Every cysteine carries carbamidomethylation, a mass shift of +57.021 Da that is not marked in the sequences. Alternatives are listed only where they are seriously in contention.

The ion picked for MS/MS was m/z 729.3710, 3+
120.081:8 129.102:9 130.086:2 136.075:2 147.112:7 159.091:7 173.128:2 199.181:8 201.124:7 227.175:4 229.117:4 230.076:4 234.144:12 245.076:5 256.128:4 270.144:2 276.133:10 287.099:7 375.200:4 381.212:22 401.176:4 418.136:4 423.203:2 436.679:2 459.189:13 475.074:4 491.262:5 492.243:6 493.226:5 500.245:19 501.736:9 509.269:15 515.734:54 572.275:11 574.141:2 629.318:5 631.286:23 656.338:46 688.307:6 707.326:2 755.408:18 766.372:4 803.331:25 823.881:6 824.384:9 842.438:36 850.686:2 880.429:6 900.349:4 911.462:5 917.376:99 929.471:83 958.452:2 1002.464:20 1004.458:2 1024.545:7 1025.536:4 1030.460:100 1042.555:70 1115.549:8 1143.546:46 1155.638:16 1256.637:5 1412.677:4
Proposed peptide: RDEVMGDNLLLSSVFQFSK via the M+1 peak - 0.90
Share of listed intensity explained: 92%
Neutral mass: 2185.091 Da (M+1 peak)
Interpreted peaks:
120.081 8 F immonium
129.102 9 y1-H2O
130.086 2 y1-NH3
136.075 2 n/a
147.112 7 y1
159.091 7 n/a
173.128 2 LS-CO internal
199.181 8 LL-CO internal
201.124 7 LS internal
227.175 4 LL internal
229.117 4 EV internal
230.076 4 DN internal
234.144 12 y2
245.076 5 DE internal
256.128 4 n/a
270.144 2 n/a
276.133 10 FQ internal
287.099 7 GDN internal
375.200 4 VFQ internal
381.212 22 y3
401.176 4 b3
418.136 4 MGDN internal
423.203 2 FQF internal
436.679 2 n/a
459.189 13 b8++
475.074 4 n/a
491.262 5 y4-H2O
492.243 6 y4-NH3
493.226 5 n/a
500.245 19 b4
501.736 9 n/a
509.269 15 y4
515.734 54 b9++
572.275 11 b10++
574.141 2 n/a
629.318 5 n/a
631.286 23 b5
656.338 46 y5
688.307 6 b6
707.326 2 n/a
755.408 18 y6
766.372 4 n/a
803.331 25 b7
823.881 6 n/a
824.384 9 n/a
842.438 36 y7
850.686 2 n/a
880.429 6 n/a
900.349 4 b8-NH3
911.462 5 y8-H2O
917.376 99 b8
929.471 83 y8
958.452 2 n/a
1002.464 20 a9
1004.458 2 n/a
1024.545 7 y9-H2O
1025.536 4 y9-NH3
1030.460 100 b9
1042.555 70 y9
1115.549 8 a10
1143.546 46 b10
1155.638 16 y10
1256.637 5 b11
1412.677 4 b13-H2O

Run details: The sample was obtained from Homo sapiens. The experiment used HCD for fragmentation.